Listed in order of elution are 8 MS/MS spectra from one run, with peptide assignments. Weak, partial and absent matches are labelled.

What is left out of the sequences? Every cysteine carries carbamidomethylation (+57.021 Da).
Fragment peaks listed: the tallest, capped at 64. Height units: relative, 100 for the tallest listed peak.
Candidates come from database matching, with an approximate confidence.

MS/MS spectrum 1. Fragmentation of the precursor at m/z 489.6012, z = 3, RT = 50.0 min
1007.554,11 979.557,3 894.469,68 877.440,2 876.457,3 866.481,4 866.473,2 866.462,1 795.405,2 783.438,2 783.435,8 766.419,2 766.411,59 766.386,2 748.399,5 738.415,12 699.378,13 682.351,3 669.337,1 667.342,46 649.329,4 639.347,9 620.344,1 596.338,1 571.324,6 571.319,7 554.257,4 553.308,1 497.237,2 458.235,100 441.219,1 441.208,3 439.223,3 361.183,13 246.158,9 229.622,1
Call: SGQGKIGANSVYKR selected as M+2
Confidence: about even
What each peak is:
1007.554,11 [y9] 979.557,3 [?] 894.469,68 [?] 877.440,2 [?] 876.457,3 [?] 866.481,4 [?] 866.473,2 [?] 866.462,1 [?] 795.405,2 [b9-H2O] 783.438,2 [?] 783.435,8 [?] 766.419,2 [y6] 766.411,59 [?] 766.386,2 [?] 748.399,5 [?] 738.415,12 [?] 699.378,13 [b8] 682.351,3 [b8-NH3] 669.337,1 [?] 667.342,46 [?] 649.329,4 [?] 639.347,9 [?] 620.344,1 [?] 596.338,1 [?] 571.324,6 [?] 571.319,7 [b6] 554.257,4 [?] 553.308,1 [b6-H2O] 497.237,2 [?] 458.235,100 [b5] 441.219,1 [?] 441.208,3 [b5-NH3] 439.223,3 [?] 361.183,13 [?] 246.158,9 [?] 229.622,1 [b5(2+)]

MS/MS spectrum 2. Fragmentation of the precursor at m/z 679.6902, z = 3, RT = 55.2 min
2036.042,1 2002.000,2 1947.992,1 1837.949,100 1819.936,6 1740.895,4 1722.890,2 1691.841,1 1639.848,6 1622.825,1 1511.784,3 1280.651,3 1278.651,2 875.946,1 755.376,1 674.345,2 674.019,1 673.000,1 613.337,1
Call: AQPTQQGTSTRPTIFFQ[Deamidated]K
Confidence: more likely than not
Lower-ranked matches: AQPTQQ[Deamidated]GTSTRPTIFFQK [less likely]
What each peak is (first sequence):
2036.042,1 [?] 2002.000,2 [?] 1947.992,1 [y17-H2O] 1837.949,100 [y16] 1819.936,6 [y16-H2O] 1740.895,4 [y15] 1722.890,2 [y15-H2O] 1691.841,1 [?] 1639.848,6 [y14] 1622.825,1 [y14-NH3] 1511.784,3 [y13] 1280.651,3 [?] 1278.651,2 [?] 875.946,1 [?] 755.376,1 [?] 674.345,2 [?] 674.019,1 [?] 673.000,1 [?] 613.337,1 [y10(2+)]

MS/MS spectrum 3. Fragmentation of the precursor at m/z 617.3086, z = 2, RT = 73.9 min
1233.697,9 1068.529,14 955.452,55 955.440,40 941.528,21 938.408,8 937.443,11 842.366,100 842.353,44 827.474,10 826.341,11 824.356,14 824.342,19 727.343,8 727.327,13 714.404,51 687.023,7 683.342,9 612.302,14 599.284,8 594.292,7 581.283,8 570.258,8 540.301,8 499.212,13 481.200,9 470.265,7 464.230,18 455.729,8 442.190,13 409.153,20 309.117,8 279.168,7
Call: QGSAGPTQDILF
Confidence: highly likely
Precursor mass error: -0.9 ppm; Cleavages seen: 5 of 11; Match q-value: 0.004; Residues the ladder does not order: Q1-T7
What each peak is:
1233.697,9 [?] 1068.529,14 [b11] 955.452,55 [b10] 955.440,40 [?] 941.528,21 [?] 938.408,8 [b10-NH3] 937.443,11 [b10-H2O] 842.366,100 [b9] 842.353,44 [?] 827.474,10 [?] 826.341,11 [?] 824.356,14 [b9-H2O] 824.342,19 [?] 727.343,8 [b8] 727.327,13 [?] 714.404,51 [?] 687.023,7 [?] 683.342,9 [?] 612.302,14 [?] 599.284,8 [b7] 594.292,7 [?] 581.283,8 [?] 570.258,8 [?] 540.301,8 [?] 499.212,13 [?] 481.200,9 [b6-NH3] 470.265,7 [internal QDIL] 464.230,18 [?] 455.729,8 [?] 442.190,13 [?] 409.153,20 [?] 309.117,8 [?] 279.168,7 [y2]

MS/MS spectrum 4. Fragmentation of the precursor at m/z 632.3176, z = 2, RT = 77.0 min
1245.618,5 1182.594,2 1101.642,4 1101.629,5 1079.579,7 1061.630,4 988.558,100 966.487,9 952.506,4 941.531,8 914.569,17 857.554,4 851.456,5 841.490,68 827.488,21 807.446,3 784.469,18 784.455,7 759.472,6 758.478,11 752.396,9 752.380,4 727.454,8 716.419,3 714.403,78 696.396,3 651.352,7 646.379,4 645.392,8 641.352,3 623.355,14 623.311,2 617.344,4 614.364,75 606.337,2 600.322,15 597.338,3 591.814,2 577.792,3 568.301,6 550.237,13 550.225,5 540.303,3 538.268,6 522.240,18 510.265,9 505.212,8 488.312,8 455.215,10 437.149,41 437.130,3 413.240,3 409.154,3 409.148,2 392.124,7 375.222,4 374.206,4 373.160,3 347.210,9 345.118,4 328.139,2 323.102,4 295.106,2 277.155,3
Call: [Formyl]-MYNIPELDIK
Confidence: highly likely
Precursor mass error: -0.8 ppm; Cleavages seen: 6 of 9; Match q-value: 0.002; Residues the ladder does not order: M1-Y2, D8-K10
What each peak is:
1245.618,5 [?] 1182.594,2 [?] 1101.642,4 [?] 1101.629,5 [?] 1079.579,7 [?] 1061.630,4 [?] 988.558,100 [?] 966.487,9 [?] 952.506,4 [?] 941.531,8 [y8] 914.569,17 [?] 857.554,4 [?] 851.456,5 [?] 841.490,68 [?] 827.488,21 [y7] 807.446,3 [?] 784.469,18 [?] 784.455,7 [?] 759.472,6 [?] 758.478,11 [?] 752.396,9 [?] 752.380,4 [?] 727.454,8 [?] 716.419,3 [?] 714.403,78 [y6] 696.396,3 [y6-H2O] 651.352,7 [?] 646.379,4 [?] 645.392,8 [?] 641.352,3 [?] 623.355,14 [?] 623.311,2 [precursor-H2O(2+)] 617.344,4 [y5] 614.364,75 [?] 606.337,2 [?] 600.322,15 [y5-NH3] 597.338,3 [?] 591.814,2 [?] 577.792,3 [?] 568.301,6 [internal PELDI] 550.237,13 [b4] 550.225,5 [?] 540.303,3 [?] 538.268,6 [?] 522.240,18 [a4] 510.265,9 [?] 505.212,8 [?] 488.312,8 [y4] 455.215,10 [internal PELD] 437.149,41 [b3] 437.130,3 [?] 413.240,3 [?] 409.154,3 [a3] 409.148,2 [?] 392.124,7 [?] 375.222,4 [y3] 374.206,4 [?] 373.160,3 [?] 347.210,9 [?] 345.118,4 [?] 328.139,2 [?] 323.102,4 [b2] 295.106,2 [a2] 277.155,3 [?]

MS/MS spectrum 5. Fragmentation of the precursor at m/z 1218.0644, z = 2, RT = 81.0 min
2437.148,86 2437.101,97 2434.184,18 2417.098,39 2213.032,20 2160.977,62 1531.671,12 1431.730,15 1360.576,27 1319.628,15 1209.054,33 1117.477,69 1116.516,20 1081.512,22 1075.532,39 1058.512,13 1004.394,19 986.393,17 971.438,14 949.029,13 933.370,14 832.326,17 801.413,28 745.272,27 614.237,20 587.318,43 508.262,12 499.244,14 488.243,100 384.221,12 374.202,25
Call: SADPQDMSTALGWSTSNVVNVAGQ
Confidence: highly likely
Precursor mass error: +2.9 ppm; Cleavages seen: 10 of 23; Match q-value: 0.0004; Residues the ladder does not order: S1-D6, S8-T9, G12-W13, S14-V18, A22-Q24
What each peak is:
2437.148,86 [?] 2437.101,97 [?] 2434.184,18 [?] 2417.098,39 [?] 2213.032,20 [?] 2160.977,62 [b21] 1531.671,12 [?] 1431.730,15 [y14] 1360.576,27 [b13] 1319.628,15 [?] 1209.054,33 [precursor-H2O(2+)] 1117.477,69 [b11] 1116.516,20 [?] 1081.512,22 [?] 1075.532,39 [y11] 1058.512,13 [y11-NH3] 1004.394,19 [b10] 986.393,17 [b10-H2O] 971.438,14 [?] 949.029,13 [?] 933.370,14 [b9] 832.326,17 [?] 801.413,28 [?] 745.272,27 [b7] 614.237,20 [b6] 587.318,43 [y6] 508.262,12 [?] 499.244,14 [?] 488.243,100 [y5] 384.221,12 [internal VNVA] 374.202,25 [y4]

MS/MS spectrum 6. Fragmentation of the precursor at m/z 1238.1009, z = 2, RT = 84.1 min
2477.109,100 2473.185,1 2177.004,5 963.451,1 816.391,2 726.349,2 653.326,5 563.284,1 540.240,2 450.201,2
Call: NADPQLAQATVTWNQNTNQFTL
Confidence: about even
What each peak is: no ion series assigned

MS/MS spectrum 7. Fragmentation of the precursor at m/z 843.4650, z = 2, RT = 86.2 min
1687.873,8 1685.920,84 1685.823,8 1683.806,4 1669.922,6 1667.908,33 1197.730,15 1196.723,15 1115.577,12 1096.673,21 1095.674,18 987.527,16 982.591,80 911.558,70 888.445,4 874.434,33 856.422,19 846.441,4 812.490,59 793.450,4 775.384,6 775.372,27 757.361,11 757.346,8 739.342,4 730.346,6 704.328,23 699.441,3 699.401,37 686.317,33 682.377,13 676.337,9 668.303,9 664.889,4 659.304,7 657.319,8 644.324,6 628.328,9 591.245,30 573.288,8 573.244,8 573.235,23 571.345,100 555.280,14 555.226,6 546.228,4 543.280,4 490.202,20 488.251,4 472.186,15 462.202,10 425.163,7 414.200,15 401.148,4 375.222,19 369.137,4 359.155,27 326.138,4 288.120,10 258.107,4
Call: TGEAMTLAVLQPVLDK
Confidence: almost certain
Precursor mass error: +5.0 ppm; Cleavages seen: 10 of 15; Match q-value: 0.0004; Residues the ladder does not order: T1-E3, P12-V13, L14-K16
What each peak is:
1687.873,8 [?] 1685.920,84 [precursor] 1685.823,8 [?] 1683.806,4 [?] 1669.922,6 [?] 1667.908,33 [?] 1197.730,15 [y11 isotope] 1196.723,15 [y11] 1115.577,12 [b11] 1096.673,21 [y10 isotope] 1095.674,18 [y10] 987.527,16 [b10] 982.591,80 [y9] 911.558,70 [y8] 888.445,4 [?] 874.434,33 [b9] 856.422,19 [b9-H2O] 846.441,4 [a9] 812.490,59 [y7] 793.450,4 [?] 775.384,6 [?] 775.372,27 [b8] 757.361,11 [b8-H2O] 757.346,8 [?] 739.342,4 [?] 730.346,6 [?] 704.328,23 [b7] 699.441,3 [?] 699.401,37 [y6] 686.317,33 [b7-H2O] 682.377,13 [y6-NH3] 676.337,9 [a7] 668.303,9 [?] 664.889,4 [?] 659.304,7 [?] 657.319,8 [?] 644.324,6 [?] 628.328,9 [?] 591.245,30 [b6] 573.288,8 [?] 573.244,8 [?] 573.235,23 [b6-H2O] 571.345,100 [y5] 555.280,14 [?] 555.226,6 [?] 546.228,4 [?] 543.280,4 [?] 490.202,20 [b5] 488.251,4 [?] 472.186,15 [b5-H2O] 462.202,10 [a5] 425.163,7 [?] 414.200,15 [?] 401.148,4 [?] 375.222,19 [y3] 369.137,4 [?] 359.155,27 [b4] 326.138,4 [?] 288.120,10 [b3] 258.107,4 [internal GEA]

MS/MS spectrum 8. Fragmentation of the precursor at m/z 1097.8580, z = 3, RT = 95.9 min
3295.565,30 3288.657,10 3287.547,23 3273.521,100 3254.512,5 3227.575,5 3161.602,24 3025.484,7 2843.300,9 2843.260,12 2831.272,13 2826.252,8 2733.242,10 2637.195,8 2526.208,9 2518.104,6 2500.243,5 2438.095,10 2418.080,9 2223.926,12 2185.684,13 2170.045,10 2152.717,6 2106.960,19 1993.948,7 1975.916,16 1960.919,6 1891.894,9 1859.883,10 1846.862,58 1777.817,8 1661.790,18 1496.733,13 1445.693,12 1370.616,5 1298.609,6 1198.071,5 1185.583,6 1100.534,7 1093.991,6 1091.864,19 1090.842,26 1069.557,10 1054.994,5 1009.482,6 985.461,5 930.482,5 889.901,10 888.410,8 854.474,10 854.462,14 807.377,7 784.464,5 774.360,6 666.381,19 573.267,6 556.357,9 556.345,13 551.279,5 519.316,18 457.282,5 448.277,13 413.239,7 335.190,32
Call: IN[Deamidated]AICPDLSTVESIM[Oxidation]NAFNDNTSTFAITSK
Confidence: highly likely
Precursor mass error: +6.0 ppm; Cleavages seen: 14 of 29; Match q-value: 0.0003; Residues the ladder does not order: I1-I4, P6-S9, T10-V11, E12-I14, N16-A17, N19-D20, N21-T22, S23-T24, T28-K30
What each peak is:
3295.565,30 [?] 3288.657,10 [?] 3287.547,23 [?] 3273.521,100 [?] 3254.512,5 [?] 3227.575,5 [?] 3161.602,24 [?] 3025.484,7 [?] 2843.300,9 [?] 2843.260,12 [?] 2831.272,13 [?] 2826.252,8 [b26-H2O] 2733.242,10 [?] 2637.195,8 [?] 2526.208,9 [?] 2518.104,6 [?] 2500.243,5 [?] 2438.095,10 [b22] 2418.080,9 [?] 2223.926,12 [?] 2185.684,13 [?] 2170.045,10 [?] 2152.717,6 [?] 2106.960,19 [y19] 1993.948,7 [b18] 1975.916,16 [b18-H2O] 1960.919,6 [y18-NH3] 1891.894,9 [?] 1859.883,10 [?] 1846.862,58 [b17] 1777.817,8 [y16] 1661.790,18 [b15] 1496.733,13 [b14-H2O] 1445.693,12 [y13] 1370.616,5 [?] 1298.609,6 [y12] 1198.071,5 [?] 1185.583,6 [b11] 1100.534,7 [?] 1093.991,6 [?] 1091.864,19 [precursor-H2O(3+)] 1090.842,26 [?] 1069.557,10 [y10] 1054.994,5 [?] 1009.482,6 [?] 985.461,5 [b9] 930.482,5 [?] 889.901,10 [?] 888.410,8 [?] 854.474,10 [?] 854.462,14 [y8] 807.377,7 [y15-NH3(2+)] 784.464,5 [?] 774.360,6 [?] 666.381,19 [y6] 573.267,6 [b5] 556.357,9 [?] 556.345,13 [?] 551.279,5 [?] 519.316,18 [y5] 457.282,5 [?] 448.277,13 [y4] 413.239,7 [b4] 335.190,32 [y3]

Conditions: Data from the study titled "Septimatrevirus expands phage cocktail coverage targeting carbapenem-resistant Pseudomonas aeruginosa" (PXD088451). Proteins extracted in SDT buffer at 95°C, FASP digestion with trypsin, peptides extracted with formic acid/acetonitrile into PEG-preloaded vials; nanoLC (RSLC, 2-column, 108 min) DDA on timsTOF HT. The proteins were cleaved with trypsin. Data acquired on timsTOF HT.